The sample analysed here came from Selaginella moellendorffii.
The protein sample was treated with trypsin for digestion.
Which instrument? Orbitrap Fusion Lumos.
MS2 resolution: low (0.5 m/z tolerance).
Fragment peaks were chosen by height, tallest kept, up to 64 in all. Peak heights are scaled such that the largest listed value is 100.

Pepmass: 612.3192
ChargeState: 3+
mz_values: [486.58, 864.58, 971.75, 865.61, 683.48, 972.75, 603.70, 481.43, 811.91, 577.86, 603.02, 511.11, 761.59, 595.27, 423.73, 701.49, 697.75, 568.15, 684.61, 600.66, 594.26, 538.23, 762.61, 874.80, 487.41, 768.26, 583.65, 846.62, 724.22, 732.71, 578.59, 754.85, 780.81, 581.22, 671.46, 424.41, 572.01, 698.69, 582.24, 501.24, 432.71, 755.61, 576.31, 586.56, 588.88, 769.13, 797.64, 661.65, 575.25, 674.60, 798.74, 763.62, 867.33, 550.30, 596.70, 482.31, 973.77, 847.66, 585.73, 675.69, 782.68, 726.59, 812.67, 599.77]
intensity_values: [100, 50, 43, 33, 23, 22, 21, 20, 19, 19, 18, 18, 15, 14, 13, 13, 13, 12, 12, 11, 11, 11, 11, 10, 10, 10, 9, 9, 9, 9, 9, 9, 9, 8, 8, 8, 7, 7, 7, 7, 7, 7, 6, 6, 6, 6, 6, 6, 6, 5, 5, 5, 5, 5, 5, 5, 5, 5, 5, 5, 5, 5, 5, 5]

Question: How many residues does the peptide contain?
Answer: Residue count: 15.

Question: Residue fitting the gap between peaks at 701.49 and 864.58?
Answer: The residue matching the gap of 163.09 is tyrosine (Y), residue mass 163.06.

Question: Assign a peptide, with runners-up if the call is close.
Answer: HSEFISYPISVWIEK - 0.99

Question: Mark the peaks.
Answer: 481.43 is b8++, 486.58 is y8++, 538.23 is b9++, 568.15 is y9++, 674.60 is y5, 683.48 is b6-H2O, 684.61 is b6-H2O M+1, 701.49 is b6, 724.22 is b12++, 761.59 is y6, 780.81 is b13++, 864.58 is b7, 865.61 is b7 M+1, 874.80 is y7, 971.75 is y8, 972.75 is y8 M+1

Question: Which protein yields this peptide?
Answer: Histidine kinase/HSP90-like ATPase domain-containing protein (SELMODRAFT_271009, D8RPR8), residues 202 to 216; number of other genes with the same peptide: 1.